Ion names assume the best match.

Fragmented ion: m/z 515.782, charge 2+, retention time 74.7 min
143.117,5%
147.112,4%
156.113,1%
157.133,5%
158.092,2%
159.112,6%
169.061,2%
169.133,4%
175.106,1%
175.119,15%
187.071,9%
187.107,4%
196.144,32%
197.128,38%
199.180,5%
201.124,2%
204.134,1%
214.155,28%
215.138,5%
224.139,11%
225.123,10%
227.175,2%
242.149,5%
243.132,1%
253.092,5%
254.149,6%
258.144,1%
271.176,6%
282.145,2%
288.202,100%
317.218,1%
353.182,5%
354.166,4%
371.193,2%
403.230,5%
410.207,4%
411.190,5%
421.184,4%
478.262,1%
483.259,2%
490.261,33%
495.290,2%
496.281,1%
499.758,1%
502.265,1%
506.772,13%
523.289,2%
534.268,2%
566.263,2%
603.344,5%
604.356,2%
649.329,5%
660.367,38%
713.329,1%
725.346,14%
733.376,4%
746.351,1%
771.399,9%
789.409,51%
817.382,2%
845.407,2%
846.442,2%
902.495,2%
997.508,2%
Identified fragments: 175.12 is y1 +R, 288.20 is y2 +I, 403.23 is y3 +D, 490.26 is y4 +S, 603.34 is y5 +I, 660.37 is y6 +G, 789.41 is y7 +E, 902.50 is y8 +I, 242.15 is b2 +QI, 371.19 is b3 +E, 158.09 is y1-NH3, 271.18 is y2-NH3, 771.40 is y7-H2O, 224.14 is b2-H2O, 225.12 is b2-NH3, 353.18 is b3-H2O, 354.17 is b3-NH3, 410.21 is b4-H2O, 411.19 is b4-NH3, 523.29 is b5-H2O, 725.35 is b7-H2O, 214.16 is a2, 506.77 is parent-H2O++, 169.06 is EG-H2O internal, 187.07 is EG internal, 201.12 is IS internal, 215.14 is IE-CO internal, 243.13 is IE internal, 258.14 is GIS internal
Rank 1: QIEGISDIR
Estimated confidence: 99%
Chemical formula: C43H75N13O16
Monoisotopic mass: 1029.5455 Da
Explained intensity: 71%
Bond coverage: 8 of 8
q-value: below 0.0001
Measured neutral mass: 1029.549 Da

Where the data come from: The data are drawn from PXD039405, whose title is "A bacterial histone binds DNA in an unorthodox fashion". Experimental condition: organism: Bdellovibrio bacteriovorus; material: cells; extract: whole cell extract; method: Q Exactive, HCD, 120 min gradient. The digest was prepared with trypsin. For these spectra the fragmentation method was HCD.